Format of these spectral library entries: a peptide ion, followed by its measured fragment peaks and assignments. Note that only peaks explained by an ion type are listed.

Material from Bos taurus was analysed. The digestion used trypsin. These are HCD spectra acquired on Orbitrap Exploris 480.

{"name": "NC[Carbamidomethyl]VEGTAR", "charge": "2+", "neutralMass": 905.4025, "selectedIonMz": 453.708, "MZ": [112.087,133.043,157.108,158.092,175.119,229.130,232.111,246.156,247.086,258.054,260.106,275.081,347.204,374.149,387.197,404.225,515.257,533.267,632.336,792.367], "ab": [35,109,38,79,210,51,170,53,109,68,40,318,45,50,31,516,202,999,757,76], "annotation": ["immonium R-NH3","immonium C(cam)","y1-H2O","y1-NH3","y1","y2-NH3","int C[Carbamidomethyl]V-CO","y2","a2","b2-NH3","int C[Carbamidomethyl]V","b2","y3","b3","y4-NH3","y4","y5-H2O","y5","y6","y7"]}
Certainty: high, 99%